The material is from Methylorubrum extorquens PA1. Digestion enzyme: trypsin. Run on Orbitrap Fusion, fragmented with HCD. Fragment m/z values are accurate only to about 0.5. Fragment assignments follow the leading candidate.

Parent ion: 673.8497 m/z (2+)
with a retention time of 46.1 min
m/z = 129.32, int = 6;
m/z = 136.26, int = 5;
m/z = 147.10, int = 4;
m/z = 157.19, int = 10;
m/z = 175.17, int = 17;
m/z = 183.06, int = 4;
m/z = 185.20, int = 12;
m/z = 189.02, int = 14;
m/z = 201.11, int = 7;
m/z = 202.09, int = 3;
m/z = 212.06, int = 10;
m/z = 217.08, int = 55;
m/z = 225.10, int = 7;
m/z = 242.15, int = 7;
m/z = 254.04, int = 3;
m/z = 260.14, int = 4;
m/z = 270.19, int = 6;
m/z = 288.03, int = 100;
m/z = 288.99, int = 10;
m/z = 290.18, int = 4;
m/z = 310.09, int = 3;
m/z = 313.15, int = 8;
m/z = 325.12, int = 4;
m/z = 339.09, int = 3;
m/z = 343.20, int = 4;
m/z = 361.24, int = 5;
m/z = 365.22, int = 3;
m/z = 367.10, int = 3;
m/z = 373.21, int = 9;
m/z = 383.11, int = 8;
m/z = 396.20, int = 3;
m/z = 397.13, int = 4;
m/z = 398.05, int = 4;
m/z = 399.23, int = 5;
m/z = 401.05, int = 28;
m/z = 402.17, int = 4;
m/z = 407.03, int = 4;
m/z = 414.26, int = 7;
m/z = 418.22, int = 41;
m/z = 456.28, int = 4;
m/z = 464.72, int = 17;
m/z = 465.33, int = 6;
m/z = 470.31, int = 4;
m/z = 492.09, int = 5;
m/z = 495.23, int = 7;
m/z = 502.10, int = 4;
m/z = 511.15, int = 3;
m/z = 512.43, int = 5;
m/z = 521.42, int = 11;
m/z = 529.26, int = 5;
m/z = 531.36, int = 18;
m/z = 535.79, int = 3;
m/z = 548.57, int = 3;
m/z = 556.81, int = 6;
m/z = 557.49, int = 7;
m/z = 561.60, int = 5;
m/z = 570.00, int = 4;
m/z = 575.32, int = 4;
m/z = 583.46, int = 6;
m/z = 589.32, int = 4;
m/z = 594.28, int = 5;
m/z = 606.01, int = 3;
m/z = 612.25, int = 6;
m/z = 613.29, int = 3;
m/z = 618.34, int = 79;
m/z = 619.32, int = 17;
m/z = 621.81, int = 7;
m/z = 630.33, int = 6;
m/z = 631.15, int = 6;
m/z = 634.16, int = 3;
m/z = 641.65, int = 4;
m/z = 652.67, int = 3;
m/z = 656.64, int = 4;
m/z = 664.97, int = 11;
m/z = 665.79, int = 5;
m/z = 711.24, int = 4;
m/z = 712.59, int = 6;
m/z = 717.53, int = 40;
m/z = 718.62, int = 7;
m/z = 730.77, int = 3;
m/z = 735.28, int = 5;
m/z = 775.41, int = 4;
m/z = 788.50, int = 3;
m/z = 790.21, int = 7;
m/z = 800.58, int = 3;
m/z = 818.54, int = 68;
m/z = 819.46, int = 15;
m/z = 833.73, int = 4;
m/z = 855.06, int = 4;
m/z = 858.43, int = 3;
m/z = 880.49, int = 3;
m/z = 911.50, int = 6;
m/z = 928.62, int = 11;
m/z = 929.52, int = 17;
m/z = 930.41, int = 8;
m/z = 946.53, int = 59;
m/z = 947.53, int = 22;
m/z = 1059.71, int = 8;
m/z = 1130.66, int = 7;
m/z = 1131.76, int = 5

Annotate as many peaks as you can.
288.03: b3, 618.34: y6, 818.54: y8, 946.53: y9, 217.08: b2, 418.22: y4, 717.53: y7, 947.53: y9 iso1, 531.36: y5, 619.32: y6 iso1, 175.17: y1, 929.52: b9, 464.72: y9-H2O++, 819.46: y8 iso1, 189.02: a2, 664.97: p-H2O++, 521.42: y10-H2O++, 157.19: y1-H2O, 373.21: a4, 383.11: b4-H2O, 930.41: b9 iso1, 718.62: y7 iso1, 1130.66: y11, 612.25: b6-H2O, 911.50: b9-H2O, 270.19: b3-H2O, 630.33: b6, 1131.76: y11 iso1, 529.26: b5, 361.24: y3, 260.14: a3, 290.18: y2, 343.20: y3-H2O

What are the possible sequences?
SEALQTVSLGADR
Confidence: 99%

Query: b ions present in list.
b2, b3, b5, b6 and b9.

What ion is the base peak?
The ion b3 gives the peak at m/z 288.03; it corresponds to the first 3 residues (SEA), charge 1+.

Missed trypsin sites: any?
The peptide contains none.

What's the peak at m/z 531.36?
Ion: y5. m/z: 531.36. Corresponds to the last 5 residues (LGADR), charge 1+.